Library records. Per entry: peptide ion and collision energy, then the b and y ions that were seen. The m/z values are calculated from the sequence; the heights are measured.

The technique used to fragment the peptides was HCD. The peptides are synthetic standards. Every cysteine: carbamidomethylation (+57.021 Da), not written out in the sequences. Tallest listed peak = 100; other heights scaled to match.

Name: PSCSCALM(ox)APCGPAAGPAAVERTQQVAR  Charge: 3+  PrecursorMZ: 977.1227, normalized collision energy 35
175.119 / 6 y(1)
185.092 / 3 b(2)
246.156 / 1 y(2)
345.123 / 4 b(3)
429.749 / 2 y(7)(2+)
432.155 / 3 b(4)
473.283 / 1 y(4)
543.804 / 1 y(9)(2+)
579.323 / 1 y(10)(2+)
592.185 / 4 b(5)
663.223 / 7 b(6)
663.368 / 3 y(12)(2+)
691.879 / 7 y(13)(2+)
702.389 / 2 y(6)
727.397 / 4 y(14)(2+)
776.307 / 6 b(7)
811.442 / 6 y(16)(2+)
839.953 / 10 y(17)(2+)
858.490 / 3 y(7)
919.968 / 6 y(18)(2+)
923.342 / 1 b(8)
968.495 / 100 y(19)(2+)
994.379 / 2 b(9)
1004.013 / 46 y(20)(2+)
1077.531 / 14 y(21)(2+)
1134.073 / 8 y(22)(2+)
1169.591 / 6 y(23)(2+)
1249.607 / 3 y(24)(2+)
1293.123 / 4 y(25)(2+)
1373.138 / 1 y(26)(2+)
1416.654 / 3 y(27)(2+)

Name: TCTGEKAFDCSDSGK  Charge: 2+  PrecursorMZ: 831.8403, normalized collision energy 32
204.134 / 47 y(2)
262.086 / 61 b(2)
291.166 / 82 y(3)
493.225 / 33 y(5)
653.256 / 86 y(6)
701.301 / 80 y(13)(2+)
748.329 / 31 b(7)
915.351 / 84 y(8)
986.388 / 100 y(9)
1010.425 / 45 b(9)
1114.483 / 38 y(10)
1300.547 / 42 y(12)
1372.514 / 45 b(12)
1401.595 / 57 y(13)

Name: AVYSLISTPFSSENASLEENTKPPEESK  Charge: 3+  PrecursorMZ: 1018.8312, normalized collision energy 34
147.113 / 2 y(1)
171.113 / 14 b(2)
234.145 / 4 y(2)
334.176 / 8 b(3)
363.187 / 3 y(3)
421.208 / 11 b(4)
492.230 / 2 y(4)
534.292 / 5 b(5)
589.283 / 13 y(5)
647.376 / 1 b(6)
686.336 / 100 y(6)
814.430 / 6 y(7)
944.942 / 2 y(17)(2+)
988.458 / 2 y(18)(2+)
1029.521 / 5 y(9)
1110.519 / 3 y(20)(2+)
1158.564 / 4 y(10)
1204.559 / 2 y(22)(2+)
1287.606 / 5 y(11)
1400.690 / 2 y(12)
1487.722 / 5 y(13)
1672.802 / 2 y(15)

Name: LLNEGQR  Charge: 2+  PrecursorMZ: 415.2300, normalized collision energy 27
175.119 / 14 y(1)
227.175 / 15 b(2)
341.218 / 4 b(3)
358.688 / 5 y(6)(2+)
360.199 / 14 y(3)
489.242 / 10 y(4)
603.284 / 100 y(5)

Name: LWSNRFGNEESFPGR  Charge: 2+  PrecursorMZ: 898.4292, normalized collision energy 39
175.119 / 100 y(1)
232.140 / 11 y(2)
300.171 / 22 b(2)
329.193 / 60 y(3)
476.262 / 24 y(4)
563.294 / 55 y(5)
657.347 / 20 b(5)
692.336 / 22 y(6)
705.331 / 12 y(12)(2+)
861.437 / 11 b(7)
992.443 / 52 y(9)
1104.522 / 20 b(9)
1139.512 / 31 y(10)
1233.565 / 13 b(10)
1320.597 / 10 b(11)